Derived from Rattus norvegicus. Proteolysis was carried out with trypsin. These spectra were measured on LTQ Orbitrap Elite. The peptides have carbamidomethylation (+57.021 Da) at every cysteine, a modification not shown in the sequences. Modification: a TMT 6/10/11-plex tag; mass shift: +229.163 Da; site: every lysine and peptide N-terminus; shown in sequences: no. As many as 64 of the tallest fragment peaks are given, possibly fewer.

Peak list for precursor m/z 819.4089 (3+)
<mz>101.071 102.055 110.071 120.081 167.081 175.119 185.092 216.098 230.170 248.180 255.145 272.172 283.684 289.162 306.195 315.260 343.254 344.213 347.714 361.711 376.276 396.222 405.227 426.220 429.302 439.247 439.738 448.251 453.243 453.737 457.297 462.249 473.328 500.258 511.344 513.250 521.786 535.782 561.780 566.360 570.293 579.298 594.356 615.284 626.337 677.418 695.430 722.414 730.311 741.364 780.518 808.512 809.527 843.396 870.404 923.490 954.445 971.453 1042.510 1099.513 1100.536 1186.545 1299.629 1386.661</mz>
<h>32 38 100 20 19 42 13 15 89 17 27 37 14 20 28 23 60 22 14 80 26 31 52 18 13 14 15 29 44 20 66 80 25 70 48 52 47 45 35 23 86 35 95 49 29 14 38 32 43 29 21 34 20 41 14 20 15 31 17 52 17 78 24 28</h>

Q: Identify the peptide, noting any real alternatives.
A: NLHQSNFSLSGAQIDDNNPR
Reliability: 99%

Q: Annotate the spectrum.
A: 110.07 -> imm. H | 594.36 -> b3 | 230.17 -> cleaved tag | 570.29 -> b8-18^2 | 462.25 -> b6^2 | 361.71 -> b4^2 | 1186.55 -> y11 | 500.26 -> y4 | 457.30 -> b2 | 405.23 -> b5^2 | 1099.51 -> y10 | 615.28 -> y5 | 535.78 -> b7^2 | 453.24 -> b6-18^2 | 730.31 -> y6 | 175.12 -> y1 | 843.40 -> y7 | 272.17 -> y2 | 579.30 -> b8^2 | 722.41 -> b4 | 101.07 -> imm. Q | 971.45 -> y8 | 396.22 -> b5-18^2 | 1386.66 -> y13 | 255.15 -> y2-17 | 1299.63 -> y12 | 566.36 -> a3 | 344.21 -> b1 | 923.49 -> b6 | 120.08 -> imm. F | 453.74 -> b6-17^2 | 216.10 -> int. QS | 429.30 -> a2

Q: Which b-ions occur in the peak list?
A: b1, b2, b3, b4, b5, b6, b7 and b8.